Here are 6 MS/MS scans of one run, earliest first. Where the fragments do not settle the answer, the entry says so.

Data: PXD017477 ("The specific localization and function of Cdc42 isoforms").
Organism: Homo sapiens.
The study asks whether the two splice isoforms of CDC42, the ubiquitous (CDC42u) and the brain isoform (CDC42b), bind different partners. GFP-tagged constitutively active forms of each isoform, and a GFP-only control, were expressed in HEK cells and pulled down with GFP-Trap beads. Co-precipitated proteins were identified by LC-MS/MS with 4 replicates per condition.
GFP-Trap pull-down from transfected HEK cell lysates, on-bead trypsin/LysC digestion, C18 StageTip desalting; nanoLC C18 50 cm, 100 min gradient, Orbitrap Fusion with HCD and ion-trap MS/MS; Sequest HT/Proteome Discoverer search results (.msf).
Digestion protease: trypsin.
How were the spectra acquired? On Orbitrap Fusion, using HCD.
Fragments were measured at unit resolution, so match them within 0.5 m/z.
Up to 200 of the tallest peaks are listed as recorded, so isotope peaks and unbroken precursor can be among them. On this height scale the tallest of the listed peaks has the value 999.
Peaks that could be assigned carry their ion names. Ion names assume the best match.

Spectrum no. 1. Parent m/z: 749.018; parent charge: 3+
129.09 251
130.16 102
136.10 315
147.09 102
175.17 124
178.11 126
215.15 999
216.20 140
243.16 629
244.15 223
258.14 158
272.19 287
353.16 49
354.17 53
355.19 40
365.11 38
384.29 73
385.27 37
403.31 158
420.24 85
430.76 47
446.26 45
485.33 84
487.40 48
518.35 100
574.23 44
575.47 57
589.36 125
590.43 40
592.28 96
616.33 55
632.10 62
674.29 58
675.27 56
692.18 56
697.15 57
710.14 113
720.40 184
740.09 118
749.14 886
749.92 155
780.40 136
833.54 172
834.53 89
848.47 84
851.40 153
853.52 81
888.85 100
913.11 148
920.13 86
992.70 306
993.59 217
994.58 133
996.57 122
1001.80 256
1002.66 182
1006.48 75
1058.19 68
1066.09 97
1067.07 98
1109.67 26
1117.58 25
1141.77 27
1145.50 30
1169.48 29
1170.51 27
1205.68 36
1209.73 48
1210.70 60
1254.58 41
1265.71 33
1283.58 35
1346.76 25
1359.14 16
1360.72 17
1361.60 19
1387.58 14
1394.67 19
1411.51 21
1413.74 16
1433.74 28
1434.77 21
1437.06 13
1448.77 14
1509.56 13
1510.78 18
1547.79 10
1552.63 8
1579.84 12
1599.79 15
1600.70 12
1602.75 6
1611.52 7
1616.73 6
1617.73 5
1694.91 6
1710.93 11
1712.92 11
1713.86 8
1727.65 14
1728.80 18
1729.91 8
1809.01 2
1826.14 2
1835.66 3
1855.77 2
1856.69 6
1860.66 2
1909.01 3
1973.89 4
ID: no reliable match
Precursor neutral mass: 2244.032 Da

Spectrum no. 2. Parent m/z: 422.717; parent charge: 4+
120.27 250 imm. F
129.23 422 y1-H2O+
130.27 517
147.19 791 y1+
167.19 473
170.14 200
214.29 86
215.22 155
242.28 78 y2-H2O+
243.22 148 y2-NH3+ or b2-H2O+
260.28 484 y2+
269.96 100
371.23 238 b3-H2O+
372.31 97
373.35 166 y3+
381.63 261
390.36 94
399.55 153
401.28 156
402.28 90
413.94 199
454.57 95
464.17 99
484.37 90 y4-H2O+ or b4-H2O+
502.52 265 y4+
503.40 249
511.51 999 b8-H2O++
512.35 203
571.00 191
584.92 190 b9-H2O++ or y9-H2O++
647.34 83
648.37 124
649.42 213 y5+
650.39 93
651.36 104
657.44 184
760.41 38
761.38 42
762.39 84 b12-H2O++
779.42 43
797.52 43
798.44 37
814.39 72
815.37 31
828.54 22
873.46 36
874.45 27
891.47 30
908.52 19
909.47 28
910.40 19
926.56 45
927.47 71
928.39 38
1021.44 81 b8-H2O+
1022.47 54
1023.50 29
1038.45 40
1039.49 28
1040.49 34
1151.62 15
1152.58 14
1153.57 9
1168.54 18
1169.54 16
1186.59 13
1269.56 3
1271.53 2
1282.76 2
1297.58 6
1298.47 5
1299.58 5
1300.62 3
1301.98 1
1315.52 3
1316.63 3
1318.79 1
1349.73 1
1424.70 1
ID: EMQLHREDFEIIK (prob. 0.99)
Intensity explained: 48%
Precursor neutral mass: 1686.839 Da

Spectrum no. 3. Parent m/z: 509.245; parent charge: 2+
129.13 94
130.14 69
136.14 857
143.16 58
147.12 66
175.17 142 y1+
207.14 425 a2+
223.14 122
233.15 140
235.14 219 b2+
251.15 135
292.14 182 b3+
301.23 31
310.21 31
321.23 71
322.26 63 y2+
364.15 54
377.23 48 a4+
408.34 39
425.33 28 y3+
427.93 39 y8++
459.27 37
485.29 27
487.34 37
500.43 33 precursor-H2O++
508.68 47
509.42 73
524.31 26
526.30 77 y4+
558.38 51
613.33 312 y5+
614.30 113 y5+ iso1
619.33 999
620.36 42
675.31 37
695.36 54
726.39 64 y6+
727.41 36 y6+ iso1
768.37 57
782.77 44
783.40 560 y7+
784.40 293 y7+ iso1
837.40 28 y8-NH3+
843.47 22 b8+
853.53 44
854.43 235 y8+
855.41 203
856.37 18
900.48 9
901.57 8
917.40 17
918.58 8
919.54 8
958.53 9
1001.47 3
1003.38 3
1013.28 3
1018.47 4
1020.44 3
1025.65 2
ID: YAGLSTCFR (prob. 0.90)
Precursor neutral mass: 1016.475 Da

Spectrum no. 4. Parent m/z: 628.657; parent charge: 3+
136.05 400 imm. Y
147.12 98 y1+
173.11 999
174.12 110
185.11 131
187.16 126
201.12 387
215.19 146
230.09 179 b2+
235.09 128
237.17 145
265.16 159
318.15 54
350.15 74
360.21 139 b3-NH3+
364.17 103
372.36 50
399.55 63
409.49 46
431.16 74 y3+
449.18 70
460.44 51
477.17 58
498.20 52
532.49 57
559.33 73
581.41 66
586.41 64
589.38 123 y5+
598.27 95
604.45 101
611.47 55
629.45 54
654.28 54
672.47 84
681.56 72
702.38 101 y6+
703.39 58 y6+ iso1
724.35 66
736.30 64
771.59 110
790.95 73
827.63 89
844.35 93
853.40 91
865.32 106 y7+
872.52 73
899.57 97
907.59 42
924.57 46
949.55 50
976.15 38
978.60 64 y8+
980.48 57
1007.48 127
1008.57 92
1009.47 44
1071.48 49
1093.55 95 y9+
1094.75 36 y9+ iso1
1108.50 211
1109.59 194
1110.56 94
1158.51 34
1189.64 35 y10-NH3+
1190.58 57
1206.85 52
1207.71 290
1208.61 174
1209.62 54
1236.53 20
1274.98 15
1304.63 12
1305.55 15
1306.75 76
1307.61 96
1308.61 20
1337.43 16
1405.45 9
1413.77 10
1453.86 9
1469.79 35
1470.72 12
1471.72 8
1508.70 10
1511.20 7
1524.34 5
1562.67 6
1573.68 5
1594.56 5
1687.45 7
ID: TQFSDVLDLYLGTHFK (prob. 0.99)
Intensity explained: 19%
Precursor neutral mass: 1882.949 Da

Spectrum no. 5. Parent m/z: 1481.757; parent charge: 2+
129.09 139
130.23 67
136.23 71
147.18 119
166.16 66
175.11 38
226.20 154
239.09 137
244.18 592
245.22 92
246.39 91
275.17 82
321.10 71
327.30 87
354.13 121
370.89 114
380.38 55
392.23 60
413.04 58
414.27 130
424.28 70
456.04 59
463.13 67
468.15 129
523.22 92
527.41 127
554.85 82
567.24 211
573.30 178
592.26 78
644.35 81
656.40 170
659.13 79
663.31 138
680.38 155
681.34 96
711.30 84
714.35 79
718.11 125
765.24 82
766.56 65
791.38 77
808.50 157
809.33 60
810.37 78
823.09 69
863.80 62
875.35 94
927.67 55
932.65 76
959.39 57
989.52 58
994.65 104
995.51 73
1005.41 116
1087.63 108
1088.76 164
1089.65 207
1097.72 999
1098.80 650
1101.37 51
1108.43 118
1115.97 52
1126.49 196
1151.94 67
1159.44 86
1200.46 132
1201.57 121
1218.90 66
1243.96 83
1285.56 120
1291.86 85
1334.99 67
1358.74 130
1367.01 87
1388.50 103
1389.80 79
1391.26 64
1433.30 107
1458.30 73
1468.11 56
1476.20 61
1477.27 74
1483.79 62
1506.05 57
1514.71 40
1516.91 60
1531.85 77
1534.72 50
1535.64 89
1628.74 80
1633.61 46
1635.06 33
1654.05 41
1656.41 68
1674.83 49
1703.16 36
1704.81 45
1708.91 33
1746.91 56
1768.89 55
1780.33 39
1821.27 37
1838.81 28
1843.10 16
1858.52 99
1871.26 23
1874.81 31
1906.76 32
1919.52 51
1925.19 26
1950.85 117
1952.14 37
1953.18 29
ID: unknown
Precursor neutral mass: 2961.499 Da

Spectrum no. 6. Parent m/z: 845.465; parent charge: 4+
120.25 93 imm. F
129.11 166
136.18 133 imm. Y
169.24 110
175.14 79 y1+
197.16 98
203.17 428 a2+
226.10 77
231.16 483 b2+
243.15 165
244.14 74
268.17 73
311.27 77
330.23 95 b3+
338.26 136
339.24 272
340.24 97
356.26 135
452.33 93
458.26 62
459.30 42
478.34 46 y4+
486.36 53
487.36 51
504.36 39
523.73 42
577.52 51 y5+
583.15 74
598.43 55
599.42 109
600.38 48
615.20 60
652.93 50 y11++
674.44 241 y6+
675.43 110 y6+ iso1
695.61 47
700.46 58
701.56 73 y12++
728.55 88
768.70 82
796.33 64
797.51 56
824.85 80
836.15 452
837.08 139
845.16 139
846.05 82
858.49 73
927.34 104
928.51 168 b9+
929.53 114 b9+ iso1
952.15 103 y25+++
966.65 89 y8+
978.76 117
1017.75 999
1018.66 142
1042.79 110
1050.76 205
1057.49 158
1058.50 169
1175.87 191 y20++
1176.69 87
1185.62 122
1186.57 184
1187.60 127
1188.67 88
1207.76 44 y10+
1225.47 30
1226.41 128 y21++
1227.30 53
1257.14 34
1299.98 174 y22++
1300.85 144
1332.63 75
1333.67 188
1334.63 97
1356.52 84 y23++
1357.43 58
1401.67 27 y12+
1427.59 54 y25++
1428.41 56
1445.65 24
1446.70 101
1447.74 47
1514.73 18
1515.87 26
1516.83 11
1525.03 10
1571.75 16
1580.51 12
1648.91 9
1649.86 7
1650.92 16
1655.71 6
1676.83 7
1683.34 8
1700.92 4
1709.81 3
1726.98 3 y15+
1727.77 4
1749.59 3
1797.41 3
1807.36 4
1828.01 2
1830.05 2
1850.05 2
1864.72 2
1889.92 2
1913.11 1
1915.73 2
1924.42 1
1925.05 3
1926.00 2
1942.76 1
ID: MVVPVAALFTPLKERPDLPPIQYEPVLCSR (prob. 0.90)
Precursor neutral mass: 3377.831 Da